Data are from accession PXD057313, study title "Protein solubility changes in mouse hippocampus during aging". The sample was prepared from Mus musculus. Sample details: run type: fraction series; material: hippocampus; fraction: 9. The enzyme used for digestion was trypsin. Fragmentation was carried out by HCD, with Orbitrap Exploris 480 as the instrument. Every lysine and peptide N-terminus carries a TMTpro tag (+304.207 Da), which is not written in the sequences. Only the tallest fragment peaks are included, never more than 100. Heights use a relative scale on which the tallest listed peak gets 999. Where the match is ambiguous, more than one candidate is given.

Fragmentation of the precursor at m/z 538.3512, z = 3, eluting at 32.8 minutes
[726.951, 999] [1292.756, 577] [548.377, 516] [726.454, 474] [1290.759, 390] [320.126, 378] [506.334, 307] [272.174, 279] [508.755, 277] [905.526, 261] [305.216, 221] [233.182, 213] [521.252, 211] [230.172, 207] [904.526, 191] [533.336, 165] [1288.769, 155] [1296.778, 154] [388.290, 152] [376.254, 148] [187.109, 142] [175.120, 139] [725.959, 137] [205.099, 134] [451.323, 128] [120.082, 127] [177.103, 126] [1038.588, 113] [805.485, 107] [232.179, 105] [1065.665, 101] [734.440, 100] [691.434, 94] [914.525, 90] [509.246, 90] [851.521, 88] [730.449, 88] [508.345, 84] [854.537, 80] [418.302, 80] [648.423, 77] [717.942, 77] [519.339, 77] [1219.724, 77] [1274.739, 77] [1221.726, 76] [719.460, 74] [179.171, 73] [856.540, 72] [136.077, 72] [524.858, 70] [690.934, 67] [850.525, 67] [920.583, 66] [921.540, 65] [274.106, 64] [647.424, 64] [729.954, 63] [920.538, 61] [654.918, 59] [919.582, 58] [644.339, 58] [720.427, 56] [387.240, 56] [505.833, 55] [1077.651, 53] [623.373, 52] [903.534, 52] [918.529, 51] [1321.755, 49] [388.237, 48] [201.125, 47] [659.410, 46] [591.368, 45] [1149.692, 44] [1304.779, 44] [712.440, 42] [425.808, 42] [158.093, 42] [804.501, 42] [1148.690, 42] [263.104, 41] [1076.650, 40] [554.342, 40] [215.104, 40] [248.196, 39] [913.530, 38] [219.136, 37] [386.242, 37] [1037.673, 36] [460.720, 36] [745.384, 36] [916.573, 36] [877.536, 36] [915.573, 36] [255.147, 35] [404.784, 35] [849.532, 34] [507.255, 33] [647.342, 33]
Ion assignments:
  451.323 y(1) +K
  548.377 y(2) +P
  734.440 y(4) +GE
  805.485 y(5) +A
  376.254 b(1) +A
  404.784 b(2)^2 +K
  1065.665 b(5) +AGE
  533.336 b(5)^2
  659.410 y(3)-H2O
  919.582 b(4)-NH3
  1037.673 a(5)
  305.216 cleaved tag
  920.583 b(4)-NH3+i
Proposed peptide: AKAGEPK (90%)
Chemical formula: C54[13C]21H128N12[15N]6O19
Calculated monoisotopic mass: 1612.0130 Da
Share of listed intensity explained: 15%
Bond coverage: 5 of 6